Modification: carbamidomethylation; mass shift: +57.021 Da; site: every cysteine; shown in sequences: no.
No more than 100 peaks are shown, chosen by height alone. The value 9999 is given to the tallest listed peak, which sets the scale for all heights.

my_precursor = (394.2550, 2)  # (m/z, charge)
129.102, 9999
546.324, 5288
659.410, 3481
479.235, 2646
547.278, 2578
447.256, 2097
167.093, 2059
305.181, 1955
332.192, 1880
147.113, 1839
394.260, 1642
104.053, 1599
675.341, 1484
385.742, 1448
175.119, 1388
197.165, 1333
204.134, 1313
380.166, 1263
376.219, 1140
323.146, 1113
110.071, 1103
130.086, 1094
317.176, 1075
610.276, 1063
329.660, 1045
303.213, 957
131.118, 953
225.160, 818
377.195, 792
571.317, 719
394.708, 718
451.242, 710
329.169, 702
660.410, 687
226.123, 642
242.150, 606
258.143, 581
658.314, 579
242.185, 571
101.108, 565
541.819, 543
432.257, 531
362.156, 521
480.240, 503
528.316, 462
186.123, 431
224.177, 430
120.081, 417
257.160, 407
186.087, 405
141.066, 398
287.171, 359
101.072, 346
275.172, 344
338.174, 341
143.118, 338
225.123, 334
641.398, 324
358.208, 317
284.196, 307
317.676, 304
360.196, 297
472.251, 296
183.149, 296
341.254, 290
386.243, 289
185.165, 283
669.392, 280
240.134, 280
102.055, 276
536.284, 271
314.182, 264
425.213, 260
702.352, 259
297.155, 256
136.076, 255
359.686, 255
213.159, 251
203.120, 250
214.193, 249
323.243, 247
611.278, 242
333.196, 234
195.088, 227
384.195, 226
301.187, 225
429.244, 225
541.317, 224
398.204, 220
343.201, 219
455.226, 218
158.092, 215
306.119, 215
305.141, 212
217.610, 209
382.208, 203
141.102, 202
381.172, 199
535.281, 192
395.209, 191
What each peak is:
147.113,y1+
204.134,y2+
305.181,y3+
376.219,y4+
447.256,y5+
546.324,y6+
659.410,y7+
242.185,b2+
341.254,b3+
641.398,b7+
129.102,y1-H2O+
130.086,y1-NH3+
186.123,y2-H2O+
287.171,y3-H2O+
358.208,y4-H2O+
429.244,y5-H2O+
528.316,y6-H2O+
224.177,b2-H2O+
225.160,b2-NH3+
323.243,b3-H2O+
101.108,a1+
214.193,a2+
385.742,parent-NH3++
242.150,internal VAA
284.196,internal LVA
386.243,parent-NH3++ isotope
660.410,y7+ isotope
Top hit: KLVAATGK [firm, 99%]
Mods: none | Formula: C35H66N10O10 | Calculated mass: 786.4963 Da | Backbone bonds with an ion: 7 of 7 | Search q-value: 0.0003

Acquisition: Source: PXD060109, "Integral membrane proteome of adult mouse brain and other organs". The sample material stems from Mus musculus. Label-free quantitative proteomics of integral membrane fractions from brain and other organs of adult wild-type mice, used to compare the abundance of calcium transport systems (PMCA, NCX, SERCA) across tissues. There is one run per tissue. Sample details: genotype: wild type; material: bladder; extract: integral membrane fraction (carbonate-extracted); time: adult. Proteolysis: trypsin.